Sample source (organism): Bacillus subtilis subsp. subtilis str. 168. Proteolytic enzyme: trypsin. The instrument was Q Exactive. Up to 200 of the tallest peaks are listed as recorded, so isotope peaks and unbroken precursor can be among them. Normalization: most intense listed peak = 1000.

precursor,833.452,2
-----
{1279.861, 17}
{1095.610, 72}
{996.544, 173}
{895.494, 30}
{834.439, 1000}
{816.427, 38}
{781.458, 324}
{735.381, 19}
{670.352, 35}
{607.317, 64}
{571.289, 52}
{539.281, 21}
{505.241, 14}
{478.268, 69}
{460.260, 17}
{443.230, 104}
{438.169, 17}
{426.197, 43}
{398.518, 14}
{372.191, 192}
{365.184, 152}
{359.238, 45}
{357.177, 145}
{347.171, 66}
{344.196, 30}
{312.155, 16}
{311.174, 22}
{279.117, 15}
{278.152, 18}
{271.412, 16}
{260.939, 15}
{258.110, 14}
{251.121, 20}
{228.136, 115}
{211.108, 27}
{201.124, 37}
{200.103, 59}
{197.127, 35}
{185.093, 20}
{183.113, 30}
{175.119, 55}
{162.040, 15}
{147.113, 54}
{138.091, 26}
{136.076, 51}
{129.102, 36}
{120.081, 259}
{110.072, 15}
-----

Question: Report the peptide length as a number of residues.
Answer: It contains 15 residues.

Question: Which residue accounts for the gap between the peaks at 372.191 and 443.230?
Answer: Taking the difference yields 71.039, in agreement with alanine (A), residue mass 71.037.

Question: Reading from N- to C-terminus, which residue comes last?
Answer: Arginine, R.

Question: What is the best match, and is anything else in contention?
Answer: (-17.03)-QLFAQVTNPPIDAIR
Conf.: 99%

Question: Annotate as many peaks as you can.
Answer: 120.081 = imm(F); 175.119 = y1; 183.113 = VT-H2O internal; 197.127 = a2; 200.103 = AQ internal; 201.124 = VT internal; 228.136 = QV internal; 344.196 = a3; 347.171 = FAQ internal; 359.238 = y3; 372.191 = b3; 426.197 = b4-NH3; 443.230 = b4; 571.289 = b5; 670.352 = b6; 781.458 = y7; 895.494 = y8; 996.544 = y9; 1095.610 = y10

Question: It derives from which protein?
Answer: Glutamate synthase [NADPH] large chain (gltA, P39812), residues 515 to 529.

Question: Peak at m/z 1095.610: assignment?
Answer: You are looking at y10 at m/z 1095.610, which corresponds to the last 10 residues (VTNPPIDAIR), charge 1+.

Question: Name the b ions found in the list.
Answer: b3, b4, b5 and b6.

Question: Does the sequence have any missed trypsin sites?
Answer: There are none.